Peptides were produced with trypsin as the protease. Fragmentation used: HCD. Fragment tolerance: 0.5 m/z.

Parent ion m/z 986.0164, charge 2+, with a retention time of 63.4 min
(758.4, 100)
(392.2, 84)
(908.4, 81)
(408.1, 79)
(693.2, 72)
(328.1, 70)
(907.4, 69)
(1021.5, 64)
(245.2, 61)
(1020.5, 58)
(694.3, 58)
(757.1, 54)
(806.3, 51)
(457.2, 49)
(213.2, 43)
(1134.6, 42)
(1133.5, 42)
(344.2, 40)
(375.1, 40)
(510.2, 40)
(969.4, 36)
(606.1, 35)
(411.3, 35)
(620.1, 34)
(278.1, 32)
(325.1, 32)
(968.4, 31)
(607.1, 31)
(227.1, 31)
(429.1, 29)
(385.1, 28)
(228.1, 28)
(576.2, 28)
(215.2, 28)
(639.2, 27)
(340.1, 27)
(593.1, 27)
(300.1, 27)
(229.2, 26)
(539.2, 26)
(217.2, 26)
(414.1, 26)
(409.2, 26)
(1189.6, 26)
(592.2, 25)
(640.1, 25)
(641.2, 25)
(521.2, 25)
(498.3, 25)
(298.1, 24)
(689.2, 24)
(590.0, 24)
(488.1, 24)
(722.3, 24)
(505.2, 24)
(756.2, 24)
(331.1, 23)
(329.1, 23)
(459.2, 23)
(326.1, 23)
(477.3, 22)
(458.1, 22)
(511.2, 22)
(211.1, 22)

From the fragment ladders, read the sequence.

Precursor m/z 986.0164 at 2+ works out to 1970.018 Da neutral mass.

Start at 19.018 (water plus a proton) and follow the y series from the C-terminus:
y2 278.1: +259.1 = perhaps C(+57.02) + V, or K/Q + M (order unknown)
y3 392.2: +114.1 = N
y4 505.2: +113.0 = L/I
y5 606.1: +100.9 = T
y6 693.2: +87.1 = S
y7 806.3: +113.1 = L/I
y8 907.4: +101.1 = T
y9 1020.5: +113.1 = L/I
y10 1133.5: +113.0 = L/I
Subtract the last y ion from the whole peptide (MH+): 837.5 = unidentified residues

In the b series, reading runs from the N-terminus and begins at a proton (1.007):
b2 213.2: +212.2 = perhaps D + P, or L/I + V (order unknown)
b3 328.1: +114.9 = D
b4 457.2: +129.1 = E
b5 620.1: +162.9 = Y

The complement of y 1133.5 lies 218.4 from b 620.1: perhaps A + F, or A + M(+15.99), or M + S (order unknown)

Sequence with mass gaps: [212.2 Da]DEY[218.4 Da]LLTLSTLN[259.1 Da]. L = Leu or Ile.

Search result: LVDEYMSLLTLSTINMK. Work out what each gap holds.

LV accounts for the 212.2 gap (calc. 212.152).
MS accounts for the 218.4 gap (calc. 218.073).
MK accounts for the 259.1 gap (calc. 259.135).
The peptide's calculated mass is 1970.010 Da.

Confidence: firm
Peak identities:
213.2 b2
278.1 y2
300.1 a3
328.1 b3
392.2 y3
429.1 a4
457.2 b4
505.2 y4
592.2 a5
606.1 y5
620.1 b5
693.2 y6
806.3 y7
907.4 y8
1020.5 y9
1133.5 y10